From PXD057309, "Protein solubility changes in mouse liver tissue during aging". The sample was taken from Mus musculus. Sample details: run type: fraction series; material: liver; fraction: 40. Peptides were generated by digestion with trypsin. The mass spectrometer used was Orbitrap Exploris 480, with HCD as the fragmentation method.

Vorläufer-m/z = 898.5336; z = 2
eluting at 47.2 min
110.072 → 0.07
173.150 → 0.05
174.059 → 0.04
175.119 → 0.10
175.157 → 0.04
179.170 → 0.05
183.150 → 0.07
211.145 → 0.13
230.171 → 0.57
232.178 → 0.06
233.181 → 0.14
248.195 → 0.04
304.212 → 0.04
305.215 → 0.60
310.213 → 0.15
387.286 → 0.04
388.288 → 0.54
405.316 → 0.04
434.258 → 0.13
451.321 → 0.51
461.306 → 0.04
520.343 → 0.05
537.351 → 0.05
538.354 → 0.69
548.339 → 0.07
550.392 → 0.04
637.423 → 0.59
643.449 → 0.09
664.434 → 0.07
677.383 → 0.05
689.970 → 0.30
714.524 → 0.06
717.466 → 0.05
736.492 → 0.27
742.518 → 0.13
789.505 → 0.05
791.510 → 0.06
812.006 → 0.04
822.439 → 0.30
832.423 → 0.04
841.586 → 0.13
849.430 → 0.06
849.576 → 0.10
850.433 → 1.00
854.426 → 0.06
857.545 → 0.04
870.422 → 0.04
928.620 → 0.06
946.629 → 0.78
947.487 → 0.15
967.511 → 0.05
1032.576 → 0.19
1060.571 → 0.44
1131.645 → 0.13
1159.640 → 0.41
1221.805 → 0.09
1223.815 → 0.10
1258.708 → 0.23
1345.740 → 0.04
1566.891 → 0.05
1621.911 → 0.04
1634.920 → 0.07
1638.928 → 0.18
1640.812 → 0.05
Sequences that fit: {"(ac)-MEDK(tmtpro)PLVVSK(tmtpro)": 0.99}
Chemical formula: C68[13C]14H140N14[15N]4O23S; Theoretical neutral mass: 1795.0411 Da; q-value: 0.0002; Observed mass: 1795.053 Da; Order not shown by the fragments: E2-D3
Peak labels:
174.059 → b1
183.150 → internal PL-CO
211.145 → internal PL
305.215 → whole tag
310.213 → internal PLV
451.321 → y1
520.343 → y2-H2O
538.354 → y2
548.339 → internal DK(tmtpro)
637.423 → y3
643.449 → internal K(tmtpro)PL
677.383 → internal EDK(tmtpro)
689.970 → y7^2
736.492 → y4
742.518 → internal K(tmtpro)PLV
812.006 → y9^2
822.439 → a4
832.423 → b4-H2O
849.576 → y5
850.433 → b4
928.620 → y6-H2O
946.629 → y6
947.487 → b5
1032.576 → a6
1060.571 → b6
1131.645 → a7
1159.640 → b7
1258.708 → b8
1345.740 → b9